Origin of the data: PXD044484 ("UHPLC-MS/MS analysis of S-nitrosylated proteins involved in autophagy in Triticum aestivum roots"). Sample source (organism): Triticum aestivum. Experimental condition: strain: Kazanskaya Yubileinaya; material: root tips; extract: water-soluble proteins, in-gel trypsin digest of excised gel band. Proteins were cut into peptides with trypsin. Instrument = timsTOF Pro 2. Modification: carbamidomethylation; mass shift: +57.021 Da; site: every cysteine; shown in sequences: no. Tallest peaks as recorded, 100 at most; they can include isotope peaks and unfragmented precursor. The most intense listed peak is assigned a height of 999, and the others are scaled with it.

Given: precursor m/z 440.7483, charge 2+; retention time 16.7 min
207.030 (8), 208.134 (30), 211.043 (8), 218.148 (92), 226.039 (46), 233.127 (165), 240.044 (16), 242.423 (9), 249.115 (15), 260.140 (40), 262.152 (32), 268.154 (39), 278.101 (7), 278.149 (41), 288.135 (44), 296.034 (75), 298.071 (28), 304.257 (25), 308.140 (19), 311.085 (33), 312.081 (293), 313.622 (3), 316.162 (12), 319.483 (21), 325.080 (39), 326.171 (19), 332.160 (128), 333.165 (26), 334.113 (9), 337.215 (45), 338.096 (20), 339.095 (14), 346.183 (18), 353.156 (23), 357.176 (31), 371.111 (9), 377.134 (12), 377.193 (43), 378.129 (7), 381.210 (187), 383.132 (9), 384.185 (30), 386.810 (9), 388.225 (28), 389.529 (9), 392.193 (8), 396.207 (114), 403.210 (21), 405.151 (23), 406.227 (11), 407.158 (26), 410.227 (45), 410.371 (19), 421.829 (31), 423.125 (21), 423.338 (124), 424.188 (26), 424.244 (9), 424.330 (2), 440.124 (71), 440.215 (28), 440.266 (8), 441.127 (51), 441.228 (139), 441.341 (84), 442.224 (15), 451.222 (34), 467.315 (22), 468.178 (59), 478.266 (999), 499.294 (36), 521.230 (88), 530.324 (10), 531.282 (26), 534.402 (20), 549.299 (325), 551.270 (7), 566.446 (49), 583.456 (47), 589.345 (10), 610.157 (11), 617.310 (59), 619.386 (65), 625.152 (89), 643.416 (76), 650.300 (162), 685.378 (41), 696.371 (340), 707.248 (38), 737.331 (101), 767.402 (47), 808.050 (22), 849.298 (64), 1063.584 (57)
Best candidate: AIFAPYAK
How sure: firm
Runners-up: nothing close
Modifications: none; Calculated monoisotopic mass: 879.4854 Da; Precursor error: -3.8 ppm; Order taken from the database: A1-I2, A7-K8
Assignments: y2 = 218.148 | int. FAP = 316.162 | int. APY = 332.160 | int. APY 13C = 333.165 | y3 = 381.210 | y4 = 478.266 | y5 = 549.299 | y6 = 696.371